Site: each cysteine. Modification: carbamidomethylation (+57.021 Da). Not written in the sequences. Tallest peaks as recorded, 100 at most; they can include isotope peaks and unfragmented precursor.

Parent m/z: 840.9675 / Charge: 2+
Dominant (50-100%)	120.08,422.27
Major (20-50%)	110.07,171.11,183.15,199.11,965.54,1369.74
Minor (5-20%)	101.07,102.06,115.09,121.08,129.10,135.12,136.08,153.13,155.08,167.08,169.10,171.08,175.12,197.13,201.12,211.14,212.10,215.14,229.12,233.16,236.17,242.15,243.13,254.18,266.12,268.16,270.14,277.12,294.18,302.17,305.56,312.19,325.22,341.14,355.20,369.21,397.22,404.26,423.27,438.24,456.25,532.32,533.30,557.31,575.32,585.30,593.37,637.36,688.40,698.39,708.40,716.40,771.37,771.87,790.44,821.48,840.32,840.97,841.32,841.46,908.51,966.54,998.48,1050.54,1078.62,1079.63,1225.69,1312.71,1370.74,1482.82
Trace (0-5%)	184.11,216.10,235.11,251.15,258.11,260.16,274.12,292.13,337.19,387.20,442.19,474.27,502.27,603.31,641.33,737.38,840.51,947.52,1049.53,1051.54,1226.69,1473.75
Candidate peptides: {"TPIGSFLGSLASQPATK(+6.02)": 0.99}
Modified residues: a heavy SILAC label on K17 | Formula: C69[13C]6H123N19O24 | Precursor mass error: +0.9 ppm | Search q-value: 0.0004 | Precursor neutral mass: 1679.920 Da
Ions assigned:
101.07 → imm. Q
120.08 → imm. F
121.08 → imm. F isotope
135.12 → y1-H2O
153.13 → y1
169.10 → int(PA)
171.11 → a2
183.15 → int(PI-CO)
199.11 → b2
201.12 → int(SL)
211.14 → int(PI)
216.10 → int(SQ)
235.11 → int(SF)
236.17 → y2-H2O
254.18 → y2
268.16 → int(PIG)
270.14 → int(PAT)
274.12 → int(GSF-H2O)
292.13 → int(GSF)
294.18 → b3-H2O
312.19 → b3
325.22 → y3
355.20 → int(PIGS)
369.21 → b4
404.26 → y4-H2O
422.27 → y4
423.27 → y4 isotope
438.24 → b5-H2O
456.25 → b5
474.27 → y10-H2O 2+
502.27 → int(PIGSF)
532.32 → y5-H2O
533.30 → y5-NH3
585.30 → b6-H2O
603.31 → b6
637.36 → y6
688.40 → a7
698.39 → b7-H2O
708.40 → y7
716.40 → b7
790.44 → y16 2+
821.48 → y8
840.97 → prec 2+
841.46 → prec 2+ isotope
908.51 → y9
947.52 → y10-H2O
965.54 → y10
966.54 → y10 isotope
1078.62 → y11
1079.63 → y11 isotope
1225.69 → y12
1226.69 → y12 isotope
1312.71 → y13
1369.74 → y14
1370.74 → y14 isotope
1482.82 → y15

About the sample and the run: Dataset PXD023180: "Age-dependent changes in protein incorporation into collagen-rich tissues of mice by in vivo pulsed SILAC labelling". The sample derives from Mus musculus. Sample details: treatment: pulsed SILAC heavy lysine diet. Digestion was done with trypsin. Fragmented using HCD.